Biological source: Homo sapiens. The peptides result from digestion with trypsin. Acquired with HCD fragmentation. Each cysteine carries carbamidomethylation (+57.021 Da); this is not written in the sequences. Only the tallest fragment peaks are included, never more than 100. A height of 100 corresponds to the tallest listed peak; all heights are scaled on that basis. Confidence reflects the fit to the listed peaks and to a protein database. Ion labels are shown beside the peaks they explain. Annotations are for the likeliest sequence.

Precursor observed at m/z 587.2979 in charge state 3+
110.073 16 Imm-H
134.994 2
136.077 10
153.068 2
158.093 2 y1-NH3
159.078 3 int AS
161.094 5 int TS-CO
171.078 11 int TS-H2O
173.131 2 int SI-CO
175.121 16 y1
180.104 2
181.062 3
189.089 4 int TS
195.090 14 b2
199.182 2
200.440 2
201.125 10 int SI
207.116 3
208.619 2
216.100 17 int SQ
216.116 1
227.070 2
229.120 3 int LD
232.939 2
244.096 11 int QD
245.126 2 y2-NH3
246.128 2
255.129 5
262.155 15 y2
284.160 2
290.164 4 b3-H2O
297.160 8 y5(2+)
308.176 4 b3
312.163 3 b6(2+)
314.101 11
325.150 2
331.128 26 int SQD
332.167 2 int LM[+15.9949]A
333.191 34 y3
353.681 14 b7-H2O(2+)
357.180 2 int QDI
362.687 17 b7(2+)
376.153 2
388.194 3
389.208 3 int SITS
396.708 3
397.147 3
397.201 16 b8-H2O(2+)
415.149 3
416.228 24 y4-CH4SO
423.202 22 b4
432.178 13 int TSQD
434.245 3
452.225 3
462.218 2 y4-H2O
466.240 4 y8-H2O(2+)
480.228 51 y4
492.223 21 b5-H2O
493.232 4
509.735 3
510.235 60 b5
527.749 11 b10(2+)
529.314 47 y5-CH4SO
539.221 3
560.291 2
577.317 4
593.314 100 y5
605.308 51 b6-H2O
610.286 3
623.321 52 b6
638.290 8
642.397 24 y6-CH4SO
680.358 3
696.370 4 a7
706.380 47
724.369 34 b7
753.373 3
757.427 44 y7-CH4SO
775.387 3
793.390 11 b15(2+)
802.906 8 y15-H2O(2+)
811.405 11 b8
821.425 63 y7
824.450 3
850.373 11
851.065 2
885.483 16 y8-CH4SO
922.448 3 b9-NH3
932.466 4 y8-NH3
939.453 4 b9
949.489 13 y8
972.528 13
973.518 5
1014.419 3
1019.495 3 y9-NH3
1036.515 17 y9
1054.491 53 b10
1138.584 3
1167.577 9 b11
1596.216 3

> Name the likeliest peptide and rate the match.
HGLDSITSQDILM[+15.9949]ASR
Certainty: firm

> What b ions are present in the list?
b2, b3, b4, b5, b6, b7, b8, b9, b10, b11 and b15.

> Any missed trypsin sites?
Missed sites: 0.

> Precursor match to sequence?
The m/z should be 587.2930 in theory, so the error is +8.4 ppm.

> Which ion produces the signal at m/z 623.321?
m/z 623.321: b6, the first 6 residues (HGLDSI), charge 1+.